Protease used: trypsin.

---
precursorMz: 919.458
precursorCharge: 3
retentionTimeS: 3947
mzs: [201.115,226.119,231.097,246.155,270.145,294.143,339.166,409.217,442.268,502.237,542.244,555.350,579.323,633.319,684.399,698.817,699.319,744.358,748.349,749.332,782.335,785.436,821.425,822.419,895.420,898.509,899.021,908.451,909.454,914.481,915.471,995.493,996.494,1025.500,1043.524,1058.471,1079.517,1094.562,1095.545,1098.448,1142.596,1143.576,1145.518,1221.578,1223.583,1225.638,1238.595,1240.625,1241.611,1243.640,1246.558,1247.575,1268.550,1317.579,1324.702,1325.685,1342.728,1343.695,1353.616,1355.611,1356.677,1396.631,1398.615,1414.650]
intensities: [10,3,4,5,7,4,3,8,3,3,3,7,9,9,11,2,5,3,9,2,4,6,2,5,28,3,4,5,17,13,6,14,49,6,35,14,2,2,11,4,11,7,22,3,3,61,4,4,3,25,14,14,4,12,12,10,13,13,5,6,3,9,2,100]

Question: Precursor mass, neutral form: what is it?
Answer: 2755.352 Da, obtained as 3 × (m/z − 1.00728).

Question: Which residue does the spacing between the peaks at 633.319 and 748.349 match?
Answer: A difference of 115.030 is observed; it matches aspartate (D), residue mass 115.027.

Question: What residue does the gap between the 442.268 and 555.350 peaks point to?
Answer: Gap: 113.082 | Match: leucine or isoleucine (L/I) | Residue mass: 113.084

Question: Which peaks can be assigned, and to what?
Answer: y13 (1414.650); b11-H2O (1225.638); b18-NH3²⁺ (996.494); b9 (1043.524); y8 (895.420); b11 (1243.640); y10 (1145.518); b23-NH3²⁺ (1247.575); y11 (1246.558); y9 (1058.471); b12 (1342.728); b8 (914.481); y12 (1317.579); b12-H2O (1324.702); b6 (684.399); b10 (1142.596); b12-NH3 (1325.685); y6 (633.319); y7 (748.349); y13-H2O (1396.631); b5 (555.350); PAT internal (270.145); b9-H2O (1025.500); b7 (785.436); y13-NH3²⁺ (699.319); ET internal (231.097); b4 (442.268); y13-H2O²⁺ (698.817)

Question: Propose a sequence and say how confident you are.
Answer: KAELLETEEVTVPATSYFDNSDAVK, 99%
Further peaks fit a co-eluting peptide: TVTEAGDFSYTDLDGSVSSNQGLYAR [z=3] - y2 (246.155); y3 (409.217); y5 (579.323); y7 (821.425); y9 (995.493); y10 (1094.562)